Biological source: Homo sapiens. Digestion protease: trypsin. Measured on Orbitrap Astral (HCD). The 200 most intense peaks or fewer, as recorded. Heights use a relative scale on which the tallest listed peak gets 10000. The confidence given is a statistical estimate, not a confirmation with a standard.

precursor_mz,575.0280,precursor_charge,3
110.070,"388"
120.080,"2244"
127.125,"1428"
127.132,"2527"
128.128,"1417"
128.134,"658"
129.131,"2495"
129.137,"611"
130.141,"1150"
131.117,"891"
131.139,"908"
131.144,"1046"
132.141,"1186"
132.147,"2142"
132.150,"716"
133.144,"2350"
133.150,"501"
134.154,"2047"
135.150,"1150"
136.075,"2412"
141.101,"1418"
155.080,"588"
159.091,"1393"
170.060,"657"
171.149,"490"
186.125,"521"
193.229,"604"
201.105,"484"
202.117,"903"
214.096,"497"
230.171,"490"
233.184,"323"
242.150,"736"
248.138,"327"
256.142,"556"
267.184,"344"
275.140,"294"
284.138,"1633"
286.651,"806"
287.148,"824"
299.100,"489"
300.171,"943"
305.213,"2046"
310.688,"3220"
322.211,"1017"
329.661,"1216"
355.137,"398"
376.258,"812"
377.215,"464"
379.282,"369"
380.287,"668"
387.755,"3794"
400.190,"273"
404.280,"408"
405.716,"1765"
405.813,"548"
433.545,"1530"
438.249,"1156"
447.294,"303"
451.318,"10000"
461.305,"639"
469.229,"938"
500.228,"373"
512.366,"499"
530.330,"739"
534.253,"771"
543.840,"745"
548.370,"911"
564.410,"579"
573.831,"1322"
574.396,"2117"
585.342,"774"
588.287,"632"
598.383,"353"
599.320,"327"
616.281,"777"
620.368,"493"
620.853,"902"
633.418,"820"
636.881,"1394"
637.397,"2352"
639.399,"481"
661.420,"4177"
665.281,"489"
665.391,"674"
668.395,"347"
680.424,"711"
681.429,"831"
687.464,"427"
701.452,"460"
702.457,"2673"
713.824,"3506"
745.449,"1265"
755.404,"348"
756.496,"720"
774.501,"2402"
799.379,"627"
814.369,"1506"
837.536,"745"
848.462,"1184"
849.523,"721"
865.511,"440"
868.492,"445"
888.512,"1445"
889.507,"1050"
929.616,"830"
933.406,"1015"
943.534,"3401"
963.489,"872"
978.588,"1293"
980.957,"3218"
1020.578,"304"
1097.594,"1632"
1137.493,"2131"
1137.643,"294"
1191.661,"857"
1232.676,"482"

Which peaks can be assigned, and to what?
451.318  y1
637.397  y2
447.294  b2
661.420  b4
774.501  b5
620.368  y2-NH3
310.688  y2-NH3++
530.330  b3-H2O
756.496  b5-H2O
159.091  W immonium
305.213  cleaved tag
127.125  tag reporter
127.132  tag reporter
128.128  tag reporter
128.134  tag reporter
129.131  tag reporter
129.137  tag reporter
130.141  tag reporter
131.139  tag reporter
131.144  tag reporter
132.141  tag reporter
132.147  tag reporter
132.150  tag reporter
133.144  tag reporter
133.150  tag reporter
134.154  tag reporter
135.150  tag reporter

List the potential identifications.
[TMTpro]-AATLIQALWK[TMTpro]
Conf.: 0.99

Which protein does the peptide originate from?
Dynein regulatory complex protein 10 (IQCD, Q96DY2), residues 403 to 412.

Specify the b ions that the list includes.
b2, b4 and b5.